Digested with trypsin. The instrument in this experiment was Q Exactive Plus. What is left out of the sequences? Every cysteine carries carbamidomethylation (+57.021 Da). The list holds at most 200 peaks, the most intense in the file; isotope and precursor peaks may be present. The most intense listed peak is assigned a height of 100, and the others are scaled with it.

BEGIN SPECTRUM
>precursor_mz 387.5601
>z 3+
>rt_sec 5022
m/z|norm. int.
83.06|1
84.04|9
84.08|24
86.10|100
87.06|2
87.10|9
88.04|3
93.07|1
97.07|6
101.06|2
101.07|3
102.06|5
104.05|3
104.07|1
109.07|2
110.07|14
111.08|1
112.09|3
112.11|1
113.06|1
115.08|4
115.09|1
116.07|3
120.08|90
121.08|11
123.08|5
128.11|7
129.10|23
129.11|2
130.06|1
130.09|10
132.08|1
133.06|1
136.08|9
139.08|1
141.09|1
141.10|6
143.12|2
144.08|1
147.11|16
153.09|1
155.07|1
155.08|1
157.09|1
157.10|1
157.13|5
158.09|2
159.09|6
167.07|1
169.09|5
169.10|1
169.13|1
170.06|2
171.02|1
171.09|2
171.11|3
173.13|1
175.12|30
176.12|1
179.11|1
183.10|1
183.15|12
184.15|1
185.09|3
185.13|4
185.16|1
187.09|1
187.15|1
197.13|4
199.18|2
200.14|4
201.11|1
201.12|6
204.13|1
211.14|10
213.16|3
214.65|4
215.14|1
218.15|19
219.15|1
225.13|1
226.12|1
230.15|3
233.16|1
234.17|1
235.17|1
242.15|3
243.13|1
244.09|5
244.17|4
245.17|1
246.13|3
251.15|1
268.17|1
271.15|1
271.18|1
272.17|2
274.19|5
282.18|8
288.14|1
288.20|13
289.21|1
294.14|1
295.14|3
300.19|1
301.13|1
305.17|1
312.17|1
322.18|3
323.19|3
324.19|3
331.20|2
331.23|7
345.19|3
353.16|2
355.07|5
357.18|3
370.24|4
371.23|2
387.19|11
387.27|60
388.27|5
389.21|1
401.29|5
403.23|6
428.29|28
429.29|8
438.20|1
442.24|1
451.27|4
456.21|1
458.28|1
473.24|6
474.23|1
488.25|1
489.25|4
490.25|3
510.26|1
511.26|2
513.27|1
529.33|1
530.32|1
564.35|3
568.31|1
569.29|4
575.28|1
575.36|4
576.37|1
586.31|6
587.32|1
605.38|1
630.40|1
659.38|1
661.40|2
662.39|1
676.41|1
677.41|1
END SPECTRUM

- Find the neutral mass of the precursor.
  1159.658 Da, from (m/z − 1.00728) × 3.

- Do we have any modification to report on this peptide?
  No modifications to list.

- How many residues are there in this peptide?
  It contains 10 residues.

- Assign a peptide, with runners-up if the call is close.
  - TKDQLFPLAK, confident

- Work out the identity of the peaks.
  - 147.11: y1
- 218.15: y2
- 331.23: y3
- 428.29: y4
- 214.65: y4²⁺
- 575.36: y5
- 530.32: y9²⁺
- 230.15: b2
- 473.24: b4
- 586.31: b5
- 129.10: y1-H2O
- 130.09: y1-NH3
- 200.14: y2-H2O
- 201.12: y2-NH3
- 456.21: b4-NH3
- 568.31: b5-H2O
- 569.29: b5-NH3
- 157.13: LA-CO internal
- 183.15: PL-CO internal
- 185.13: LA internal
- 211.14: PL internal
- 242.15: QL internal
- 244.09: DQ internal
- 282.18: PLA internal
- 357.18: DQL internal
- 84.04: immonium Q-NH3
- 84.08: immonium K-NH3
- 86.10: immonium L/I
- 88.04: immonium D
- 101.07: immonium Q
- 120.08: immonium F
- 87.10: immonium L/I 13C
- 121.08: immonium F 13C
- 184.15: PL-CO internal 13C
- 219.15: y2 13C
- 429.29: y4 13C

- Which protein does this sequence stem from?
  Nitric oxide synthase 1 (Nos1, Q9Z0J4), residues 350 to 359 (not unique: other genes encoding it, 1).